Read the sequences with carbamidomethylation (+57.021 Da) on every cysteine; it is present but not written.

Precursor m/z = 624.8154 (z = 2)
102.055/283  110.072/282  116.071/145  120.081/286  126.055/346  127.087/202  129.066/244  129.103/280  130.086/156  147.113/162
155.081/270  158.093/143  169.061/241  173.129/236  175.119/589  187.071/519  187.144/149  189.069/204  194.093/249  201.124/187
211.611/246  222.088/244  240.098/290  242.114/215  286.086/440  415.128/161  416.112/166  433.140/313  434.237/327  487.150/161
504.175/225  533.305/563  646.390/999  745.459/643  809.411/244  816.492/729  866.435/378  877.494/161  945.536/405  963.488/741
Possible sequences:
1) [Acetyl]-M[Oxidation]NEAVIVSTAR (99%)
PTMs: acetylation on the N-terminus and oxidation on M1; Chemical formula: C51H89N15O19S; Mass error: -1.4 ppm; Share of listed intensity explained: 50%; Bond coverage: 7 of 10; Stretches of unproven order: M1-N2, S8-A10
Peak annotations: 175.119 -> y1, 434.237 -> y4, 533.305 -> y5, 646.390 -> y6, 745.459 -> y7, 816.492 -> y8, 945.536 -> y9, 433.140 -> b3, 504.175 -> b4, 158.093 -> y1-NH3, 240.098 -> b2-CH4SO, 286.086 -> b2-H2O, 415.128 -> b3-H2O, 416.112 -> b3-NH3, 487.150 -> b4-NH3, 102.055 -> imm(E)

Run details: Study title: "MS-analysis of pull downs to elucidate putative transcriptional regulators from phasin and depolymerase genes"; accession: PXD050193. The sample under study is from Cupriavidus necator H16. Sample conditions: strain: Re2058/pCB113 (derived from H16); material: promoter pull-down eluate from crude protein extract; medium: mineral salts medium with canola oil and urea; treatment: promoter DNA pull-down. enzyme=trypsin. Mass spectrometer: Q Exactive HF. Fragment m/z values are singly charged equivalents where a charge could be assigned, and as recorded otherwise.